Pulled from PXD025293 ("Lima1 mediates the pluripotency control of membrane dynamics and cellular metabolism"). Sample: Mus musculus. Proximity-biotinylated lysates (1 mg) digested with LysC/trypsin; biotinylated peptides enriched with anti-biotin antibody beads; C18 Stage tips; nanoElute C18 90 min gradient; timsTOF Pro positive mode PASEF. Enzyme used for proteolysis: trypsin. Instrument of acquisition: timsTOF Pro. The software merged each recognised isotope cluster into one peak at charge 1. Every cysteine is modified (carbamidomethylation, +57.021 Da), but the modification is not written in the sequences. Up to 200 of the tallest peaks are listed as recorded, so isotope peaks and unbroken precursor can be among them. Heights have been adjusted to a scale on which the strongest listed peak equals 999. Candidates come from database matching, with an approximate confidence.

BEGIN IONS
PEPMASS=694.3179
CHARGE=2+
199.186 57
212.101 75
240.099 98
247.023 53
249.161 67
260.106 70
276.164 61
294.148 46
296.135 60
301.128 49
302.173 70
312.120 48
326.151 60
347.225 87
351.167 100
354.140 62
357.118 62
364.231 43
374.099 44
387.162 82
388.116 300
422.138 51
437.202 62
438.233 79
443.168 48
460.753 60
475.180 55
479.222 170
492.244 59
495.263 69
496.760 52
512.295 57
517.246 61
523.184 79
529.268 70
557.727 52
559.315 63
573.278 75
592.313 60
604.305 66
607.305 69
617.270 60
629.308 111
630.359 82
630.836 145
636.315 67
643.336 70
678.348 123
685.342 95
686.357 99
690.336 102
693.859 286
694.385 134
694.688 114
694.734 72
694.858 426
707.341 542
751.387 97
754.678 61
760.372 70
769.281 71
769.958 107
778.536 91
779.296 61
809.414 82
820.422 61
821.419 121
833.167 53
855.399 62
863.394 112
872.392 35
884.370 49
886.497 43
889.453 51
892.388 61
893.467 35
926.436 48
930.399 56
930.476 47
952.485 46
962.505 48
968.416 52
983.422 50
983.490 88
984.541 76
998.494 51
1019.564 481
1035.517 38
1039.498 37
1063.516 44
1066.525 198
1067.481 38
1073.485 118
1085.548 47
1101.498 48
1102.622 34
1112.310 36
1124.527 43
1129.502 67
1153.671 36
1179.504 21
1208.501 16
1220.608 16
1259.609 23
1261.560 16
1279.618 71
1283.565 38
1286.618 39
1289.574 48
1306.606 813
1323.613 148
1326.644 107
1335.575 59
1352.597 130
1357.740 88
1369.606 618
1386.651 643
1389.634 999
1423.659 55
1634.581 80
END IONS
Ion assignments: 294.148 (y2 +M(+15.99)K), 351.167 (y3 +G), 479.222 (y4 +Q), 592.313 (y5 +L), 707.341 (y6 +D), 820.422 (y7 +L), 983.490 (y8 +Y), 492.244 (y8++), 1066.525 (y9-CH4SO), 240.099 (b2-H2O), 388.116 (b3-NH3), 779.296 (b6-NH3), 892.388 (b7-NH3)
Peptide: QEM(+15.99)YLDLQGM(+15.99)K
ID confidence: very likely
PTMs: oxidation on M3 and oxidation on M10 | Monoisotopic mass: 1386.6159 Da | Mass error: +3.8 ppm | Matched intensity: 15% | Bonds covered: 7 of 10 | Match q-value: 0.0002 | Neutral mass: 1386.621 Da | Residues the ladder does not order: Q1-M3, M10-K11